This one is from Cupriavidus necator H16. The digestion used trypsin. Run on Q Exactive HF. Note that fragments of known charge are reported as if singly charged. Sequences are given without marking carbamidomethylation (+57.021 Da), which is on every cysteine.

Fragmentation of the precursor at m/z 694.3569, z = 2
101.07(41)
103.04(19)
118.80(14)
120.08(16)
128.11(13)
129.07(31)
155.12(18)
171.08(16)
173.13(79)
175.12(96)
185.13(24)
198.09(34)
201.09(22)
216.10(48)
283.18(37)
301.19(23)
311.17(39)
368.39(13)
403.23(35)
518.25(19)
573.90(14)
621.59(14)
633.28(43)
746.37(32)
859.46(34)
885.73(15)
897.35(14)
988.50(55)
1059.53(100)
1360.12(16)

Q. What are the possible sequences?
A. GASIAELLDDLDR (almost certain, 99%)

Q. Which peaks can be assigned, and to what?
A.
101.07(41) a2+
103.04(19) unassigned
118.80(14) unassigned
120.08(16) unassigned
128.11(13) unassigned
129.07(31) b2+
155.12(18) unassigned
171.08(16) unassigned
173.13(79) unassigned
175.12(96) y1+
185.13(24) int. IA
198.09(34) b3-H2O+
201.09(22) int. AE
216.10(48) b3+
283.18(37) unassigned
301.19(23) unassigned
311.17(39) b4-H2O+
368.39(13) unassigned
403.23(35) y3+
518.25(19) y4+
573.90(14) unassigned
621.59(14) unassigned
633.28(43) y5+
746.37(32) y6+
859.46(34) y7+
885.73(15) unassigned
897.35(14) unassigned
988.50(55) y8+
1059.53(100) y9+
1360.12(16) unassigned

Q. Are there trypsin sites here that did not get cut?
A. No missed sites.

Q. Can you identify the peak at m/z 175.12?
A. What appears at m/z 175.12 is y1+, namely the last residue (R), charge 1+.

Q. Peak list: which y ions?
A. y1, y3, y4, y5, y6, y7, y8 and y9.

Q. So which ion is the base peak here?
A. Ion y9+ is the peak at m/z 1059.53: the last 9 residues (AELLDDLDR), charge 1+.